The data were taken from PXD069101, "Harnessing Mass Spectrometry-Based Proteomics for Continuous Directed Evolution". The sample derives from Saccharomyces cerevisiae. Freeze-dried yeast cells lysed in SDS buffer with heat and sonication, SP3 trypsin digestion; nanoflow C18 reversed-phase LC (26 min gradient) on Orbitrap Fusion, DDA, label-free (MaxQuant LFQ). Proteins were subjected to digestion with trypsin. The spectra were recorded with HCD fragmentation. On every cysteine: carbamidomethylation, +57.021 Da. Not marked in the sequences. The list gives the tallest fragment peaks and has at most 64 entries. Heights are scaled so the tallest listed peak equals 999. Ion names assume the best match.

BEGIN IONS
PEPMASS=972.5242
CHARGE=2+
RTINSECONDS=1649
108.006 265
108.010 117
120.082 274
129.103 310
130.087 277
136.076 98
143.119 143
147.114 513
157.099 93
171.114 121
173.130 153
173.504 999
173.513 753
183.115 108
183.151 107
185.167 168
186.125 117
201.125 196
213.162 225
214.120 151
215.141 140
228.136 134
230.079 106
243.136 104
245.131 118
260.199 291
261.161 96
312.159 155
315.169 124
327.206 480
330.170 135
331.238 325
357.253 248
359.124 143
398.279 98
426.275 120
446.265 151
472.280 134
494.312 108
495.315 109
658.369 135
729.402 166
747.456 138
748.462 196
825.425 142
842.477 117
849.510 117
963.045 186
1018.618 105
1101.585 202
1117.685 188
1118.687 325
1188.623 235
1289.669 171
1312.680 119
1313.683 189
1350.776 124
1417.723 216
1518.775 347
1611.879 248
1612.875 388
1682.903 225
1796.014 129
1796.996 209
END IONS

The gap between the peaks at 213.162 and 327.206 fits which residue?
A residue mass of 114.043, that of asparagine (N), matches the observed gap of 114.044.

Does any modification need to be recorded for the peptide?
The answer is no.

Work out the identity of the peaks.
{"129.10": "y1-18", "130.09": "y1-17", "147.11": "y1", "185.17": "a2", "213.16": "b2", "260.20": "y2", "315.17": "int. NVT", "327.21": "b3", "357.25": "y3", "398.28": "a4", "426.28": "b4", "472.28": "y4", "729.40": "y6", "842.48": "y7", "1101.59": "y9", "1188.62": "y10", "1289.67": "y11", "1417.72": "y12", "1518.78": "y13"}

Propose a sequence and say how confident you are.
{"IVNVTQTSCVLAWDPLK": "firm, 99%"}

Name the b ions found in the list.
b2, b3 and b4.